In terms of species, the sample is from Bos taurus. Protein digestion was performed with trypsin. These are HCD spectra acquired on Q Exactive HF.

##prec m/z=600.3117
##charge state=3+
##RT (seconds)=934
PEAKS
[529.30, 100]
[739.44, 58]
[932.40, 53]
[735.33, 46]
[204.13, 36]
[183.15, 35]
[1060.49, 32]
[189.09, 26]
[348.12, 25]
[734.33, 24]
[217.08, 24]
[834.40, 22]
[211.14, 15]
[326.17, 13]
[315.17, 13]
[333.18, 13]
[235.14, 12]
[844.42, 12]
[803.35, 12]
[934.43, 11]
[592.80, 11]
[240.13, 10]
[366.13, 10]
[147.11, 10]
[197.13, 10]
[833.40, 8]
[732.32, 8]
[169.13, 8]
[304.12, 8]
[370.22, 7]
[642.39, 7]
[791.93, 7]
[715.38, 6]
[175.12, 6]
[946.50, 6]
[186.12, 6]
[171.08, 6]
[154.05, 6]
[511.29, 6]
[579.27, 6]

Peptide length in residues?
The peptide has 16 residues.

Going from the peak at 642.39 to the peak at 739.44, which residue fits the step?
The gap is 97.05, which matches proline (P), residue mass 97.05.

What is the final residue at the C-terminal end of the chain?
The residue is lysine (K).

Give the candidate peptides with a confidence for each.
  SEETREAEKPIPVEGK	very strong, 99%

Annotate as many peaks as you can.
ion	m/z
y5+	529.30
y7+	739.44
b8+	932.40
y2+	204.13
internal-PI-CO	183.15
b9+	1060.49
a2+	189.09
b2+	217.08
internal-PI	211.14
internal-PVE	326.17
y3-H2O+	315.17
y3+	333.18
b7+	803.35
y1+	147.11
internal-PV	197.13
b6+	732.32
internal-PV-CO	169.13
y7++	370.22
y6+	642.39
y14++	791.93
y2-H2O+	186.12
y5-H2O+	511.29
b10++	579.27

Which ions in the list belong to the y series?
y1, y2, y3, y5, y6, y7 and y14.